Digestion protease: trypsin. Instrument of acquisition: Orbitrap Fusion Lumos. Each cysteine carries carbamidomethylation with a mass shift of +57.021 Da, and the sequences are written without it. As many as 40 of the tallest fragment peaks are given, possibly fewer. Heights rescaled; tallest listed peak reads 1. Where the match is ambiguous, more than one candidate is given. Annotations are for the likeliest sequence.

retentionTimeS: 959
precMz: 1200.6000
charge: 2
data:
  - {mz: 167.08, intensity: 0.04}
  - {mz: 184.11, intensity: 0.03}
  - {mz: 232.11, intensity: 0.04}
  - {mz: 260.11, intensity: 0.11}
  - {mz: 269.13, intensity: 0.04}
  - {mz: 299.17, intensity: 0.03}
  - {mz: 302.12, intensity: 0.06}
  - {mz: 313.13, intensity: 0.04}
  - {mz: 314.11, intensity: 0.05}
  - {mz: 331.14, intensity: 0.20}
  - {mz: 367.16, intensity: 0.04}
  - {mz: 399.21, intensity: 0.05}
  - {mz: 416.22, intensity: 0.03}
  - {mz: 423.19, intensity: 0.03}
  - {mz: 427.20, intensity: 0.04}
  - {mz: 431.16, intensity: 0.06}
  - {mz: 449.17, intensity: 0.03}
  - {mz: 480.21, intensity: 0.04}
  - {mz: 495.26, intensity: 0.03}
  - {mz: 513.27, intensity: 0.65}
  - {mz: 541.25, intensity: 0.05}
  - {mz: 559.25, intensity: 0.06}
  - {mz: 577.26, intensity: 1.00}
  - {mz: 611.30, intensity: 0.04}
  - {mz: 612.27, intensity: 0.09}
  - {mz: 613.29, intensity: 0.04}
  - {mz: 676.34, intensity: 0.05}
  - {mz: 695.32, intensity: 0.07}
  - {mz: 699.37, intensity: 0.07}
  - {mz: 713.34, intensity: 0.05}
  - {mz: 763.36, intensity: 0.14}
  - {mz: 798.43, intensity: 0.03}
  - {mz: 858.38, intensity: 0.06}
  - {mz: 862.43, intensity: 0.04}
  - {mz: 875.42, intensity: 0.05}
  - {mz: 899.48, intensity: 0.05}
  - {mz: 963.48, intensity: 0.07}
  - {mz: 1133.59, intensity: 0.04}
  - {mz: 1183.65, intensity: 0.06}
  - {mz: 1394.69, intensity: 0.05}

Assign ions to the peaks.
423.19 is y3; 480.21 is y4; 577.26 is y5; 676.34 is y6; 763.36 is y7; 862.43 is y8; 963.48 is y9; 1133.59 is y11; 1394.69 is y13; 260.11 is b2; 331.14 is b3; 416.22 is y4-CH4SO; 513.27 is y5-CH4SO; 559.25 is y5-H2O; 699.37 is y7-CH4SO; 798.43 is y8-CH4SO; 899.48 is y9-CH4SO; 313.13 is b3-H2O; 314.11 is b3-NH3; 427.20 is b4-NH3; 541.25 is b5-NH3; 611.30 is b6-H2O; 232.11 is a2; 299.17 is ALN internal; 302.12 is PGM[+15.9949] internal; 431.16 is PGM[+15.9949]E internal

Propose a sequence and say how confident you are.
QMALNATYIFNGLTVSVPGM[+15.9949]EK
Probability correct: 99%

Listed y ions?
y3, y4, y5, y6, y7, y8, y9, y11 and y13.

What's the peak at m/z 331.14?
m/z 331.14 is identified as b3, representing the first 3 residues (QMA), charge 1+.